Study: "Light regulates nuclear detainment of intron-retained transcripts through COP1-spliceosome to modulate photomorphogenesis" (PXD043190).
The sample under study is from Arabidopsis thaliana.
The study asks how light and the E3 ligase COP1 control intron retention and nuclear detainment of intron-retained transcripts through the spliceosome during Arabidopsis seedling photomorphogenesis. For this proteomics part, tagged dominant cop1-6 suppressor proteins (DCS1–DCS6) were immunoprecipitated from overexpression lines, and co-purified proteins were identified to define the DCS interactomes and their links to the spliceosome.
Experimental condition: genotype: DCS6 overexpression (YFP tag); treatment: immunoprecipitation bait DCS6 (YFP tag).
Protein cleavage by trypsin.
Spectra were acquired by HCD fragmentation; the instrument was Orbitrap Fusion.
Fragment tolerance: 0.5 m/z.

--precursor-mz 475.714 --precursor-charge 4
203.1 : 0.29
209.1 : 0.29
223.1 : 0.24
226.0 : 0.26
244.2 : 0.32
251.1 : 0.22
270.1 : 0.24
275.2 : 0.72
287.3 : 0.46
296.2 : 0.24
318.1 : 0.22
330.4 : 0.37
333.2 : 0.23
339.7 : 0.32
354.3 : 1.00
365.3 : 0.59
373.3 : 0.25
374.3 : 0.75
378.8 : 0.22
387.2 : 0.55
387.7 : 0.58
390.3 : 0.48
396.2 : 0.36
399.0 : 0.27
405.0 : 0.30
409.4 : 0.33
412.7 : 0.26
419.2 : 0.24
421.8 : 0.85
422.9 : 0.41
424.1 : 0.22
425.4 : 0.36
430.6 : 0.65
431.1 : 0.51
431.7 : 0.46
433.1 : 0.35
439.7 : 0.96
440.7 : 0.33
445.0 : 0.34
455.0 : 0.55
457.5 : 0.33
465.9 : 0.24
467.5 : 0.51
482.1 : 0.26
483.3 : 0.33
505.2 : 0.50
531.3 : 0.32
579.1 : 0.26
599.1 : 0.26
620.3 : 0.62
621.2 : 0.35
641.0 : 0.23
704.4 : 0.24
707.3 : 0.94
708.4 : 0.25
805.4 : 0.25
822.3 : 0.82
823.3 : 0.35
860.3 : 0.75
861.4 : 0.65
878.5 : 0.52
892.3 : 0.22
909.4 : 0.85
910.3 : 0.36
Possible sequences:
* IHGHGDSSSLSDSDDDKK, near certain, 99%
Formula: C75H118N24O34 | Calculated mass: 1898.8242 Da | Share of listed intensity explained: 36% | Cleavages seen: 11 of 17 | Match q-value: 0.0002 | Neutral mass: 1898.827 Da | Residues the ladder does not order: I1-H2, G3-S7
Marked peaks: 275.2 y_2, 390.3 y_3, 505.2 y_4, 620.3 y_5, 707.3 y_6, 822.3 y_7, 909.4 y_8, 599.1 y_11^2, 251.1 b_2, 704.4 b_7, 396.2 b_8^2, 878.5 b_9, 439.7 b_9^2, 641.0 b_13^2, 465.9 b_14^3, 373.3 y_3-NH3, 892.3 y_8-NH3, 223.1 a_2 or b_4^2, 708.4 y_6 13C, 823.3 y_7 13C, 910.3 y_8 13C